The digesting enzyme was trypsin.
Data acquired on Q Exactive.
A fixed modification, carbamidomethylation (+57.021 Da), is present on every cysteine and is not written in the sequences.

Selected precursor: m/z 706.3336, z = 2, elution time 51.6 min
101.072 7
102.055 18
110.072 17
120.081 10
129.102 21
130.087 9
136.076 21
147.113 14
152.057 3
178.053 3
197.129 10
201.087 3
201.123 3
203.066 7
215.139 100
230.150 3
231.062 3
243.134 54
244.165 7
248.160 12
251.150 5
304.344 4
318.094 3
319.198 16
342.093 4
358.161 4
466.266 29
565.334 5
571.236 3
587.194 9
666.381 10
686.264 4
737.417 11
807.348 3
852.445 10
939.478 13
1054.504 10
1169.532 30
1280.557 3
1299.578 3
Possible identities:
1) LEDDSDATVFATK (0.99)
Modifications: none; Formula: C60H94N14O25; Precursor error: +0.8 ppm; Intensity explained: 79%; Bond coverage: 11 of 12; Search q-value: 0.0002; Precursor neutral mass: 1410.653 Da; Stretches of unproven order: L1-E2
Ion assignments:
101.072 7 none
102.055 18 immonium E
110.072 17 none
120.081 10 immonium F
129.102 21 y1-H2O
130.087 9 y1-NH3
136.076 21 none
147.113 14 y1
152.057 3 none
178.053 3 none
197.129 10 none
201.087 3 none
201.123 3 int. TV
203.066 7 int. DS
215.139 100 a2
230.150 3 y2-H2O
231.062 3 int. DD
243.134 54 b2
244.165 7 none
248.160 12 y2
251.150 5 none
304.344 4 none
318.094 3 int. DDS
319.198 16 y3
342.093 4 none
358.161 4 b3
466.266 29 y4
565.334 5 y5
571.236 3 none
587.194 9 none
666.381 10 y6
686.264 4 none
737.417 11 y7
807.348 3 none
852.445 10 y8
939.478 13 y9
1054.504 10 y10
1169.532 30 y11
1280.557 3 y12-H2O
1299.578 3 none